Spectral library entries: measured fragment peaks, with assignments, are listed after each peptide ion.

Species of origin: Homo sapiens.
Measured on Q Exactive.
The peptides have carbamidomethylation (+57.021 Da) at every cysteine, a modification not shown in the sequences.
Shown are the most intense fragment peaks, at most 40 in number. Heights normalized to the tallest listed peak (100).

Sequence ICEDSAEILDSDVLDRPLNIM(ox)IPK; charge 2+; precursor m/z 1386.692
226.154 19 y2-H2O
244.165 96 y2
274.121 13 b2
357.249 16 y3
405.107 14 internal CED
504.283 15 y4
518.190 11 b4
605.219 9 b5
617.372 9 y5
692.215 14
805.301 39 b7
813.949 10 y14^2
900.370 12 b8-H2O
918.388 27 b8
941.548 10 y8
1031.476 12 b9
1033.652 10 y9-CH4SO
1097.649 22 y9
1128.091 14 y20^2
1146.493 12 b10
1209.076 10
1326.752 11
1348.568 12 b12
1354.691 100 parent-CH4SO^2
1378.186 29 parent-NH3^2
1378.669 15 parent-NH3^2 13C
1424.827 15 y12
1562.886 18 y14-CH4SO
1626.882 32 y14
1675.758 9 b15
1741.909 22 y15
1791.017 15 y16-CH4SO
1831.841 14 b16
1854.968 22 y16
1968.087 10 y17
2042.982 10
2417.180 11
2465.211 10 b22-CH4SO
2529.245 11 b22
2530.208 18 b22 13C
Match confidence: high, 99%

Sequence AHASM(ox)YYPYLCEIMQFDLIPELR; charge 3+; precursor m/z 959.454
233.128 4 internal YP-CO
260.106 6 internal MQ
261.123 6 internal YP
288.202 18 y2
290.080 7 internal CE
316.166 9
374.208 5 internal PYL
403.165 8 internal LCE
429.251 6
497.270 6 y4-NH3
514.298 100 y4
522.199 6 internal MQFD
534.238 4 internal PYLC
550.726 4 b9^2
607.269 4 b10^2
610.326 9
627.378 16 y5
663.282 8 internal PYLCE
677.273 7 b6
687.291 4 b11^2
706.305 5
740.466 16 y6
751.806 7 b12^2
752.310 7 b12^2 13C
776.348 8
794.850 4
840.331 34 b7
855.490 19 y7
889.447 5
1002.560 25 y8
1004.562 4
1100.436 15 b9
1113.592 5 y9-NH3
1130.619 16 y9
1132.613 3
1213.526 9 b10
1214.529 9 b10 13C
1261.658 19 y10
1502.607 9 b12
1615.688 9 b13
Match confidence: high, 99%

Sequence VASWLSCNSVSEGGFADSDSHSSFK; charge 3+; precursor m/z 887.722
246.123 40 internal SW-CO
258.145 43 b3
272.175 35
274.118 72 internal SW
294.182 31 y2
314.134 48
327.145 41
332.145 26
369.177 37
398.181 33
416.230 26
426.217 40 b4-H2O
448.732 27
458.238 33 internal ASWL
468.247 28 y4
483.262 29
529.315 26
589.318 27
605.308 30 y5
643.283 48
692.341 35 y6
779.324 35 y15^2
881.432 31
894.394 40 y8
896.451 29
897.465 34
929.405 35 y18^2
1009.422 100 y9
1010.400 36
1042.514 48
1052.927 99 y20^2
1080.460 78 y10
1099.059 26
1109.467 68 y21^2
1246.522 52
1285.556 40
1341.570 94 y13
1470.591 52 y14
1557.636 95 y15
1573.750 43
Match confidence: high, 99%

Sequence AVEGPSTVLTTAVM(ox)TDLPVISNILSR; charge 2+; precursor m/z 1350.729
262.150 20 y2
375.234 18 y3
436.180 9
535.251 13
553.257 11
602.360 11 y5
606.287 16
624.295 21 b7-H2O
642.308 14 b7
666.345 9
689.392 55 y6
705.354 12
723.365 31 b8-H2O
741.374 22 b8
802.476 32 y7
836.448 11 b9-H2O
854.459 18 b9
937.496 10 b10-H2O
998.597 100 y9
1038.548 12 b11-H2O
1056.553 10 b11
1109.579 12 b12-H2O
1111.682 41 y10
1226.698 28
1327.752 35 y12
1410.791 21 y13-CH4SO
1474.788 54
1509.864 18 y14-CH4SO
1573.857 46 y14
1580.898 16 y15-CH4SO
1644.897 43 y15
1681.944 17 y16-CH4SO
1745.943 44 y16
1782.991 23 y17-CH4SO
1846.991 58 y17
1896.080 22 y18-CH4SO
1960.085 61 y18
1962.053 21
2059.160 15
2060.124 14
Match confidence: high, 99%

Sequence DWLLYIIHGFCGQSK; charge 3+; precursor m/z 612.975
129.102 12 y1-H2O
130.065 16
132.080 21
136.075 22 immonium Y
143.044 26
145.096 11
159.091 24 immonium W
173.091 14 y3-NH3^2
187.086 28
199.179 18 internal LL-CO
227.175 25 internal LL
234.144 15 y2
239.095 20
241.092 11
249.159 25 internal LY-CO
274.118 100 a2
277.155 43 internal LY
284.103 27 b2-H2O
299.061 21
301.059 16
302.113 91 b2
355.070 56
357.068 97
390.239 34 internal LLY
415.197 18 b3
417.036 11
460.703 28 y8^2
503.324 11 internal LLYI
517.248 19 y9^2
573.791 14 y10^2
579.256 10 y5
655.326 11 y11^2
655.827 16 y11^2 13C
711.864 22 y12^2
733.398 14
768.407 22 y13^2
768.905 23 y13^2 13C
783.342 50 y7
920.404 44 y8
1033.489 26 y9
Match confidence: high, 99%

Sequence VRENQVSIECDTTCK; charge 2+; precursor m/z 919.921
152.219 21
158.964 24
307.143 63 y2
368.154 34
408.191 40 y3
456.093 19
509.237 59 y4
604.542 19
700.328 100
722.307 28
723.729 20
726.391 37 b6
759.369 24
813.417 21 b7
865.885 24
910.904 41 parent-H2O^2
913.336 31 y7
926.498 33 b8
1034.453 24
1055.564 28
1113.458 26 y9
1330.602 63 b11
1331.628 41
1454.479 24
Match confidence: high, 99%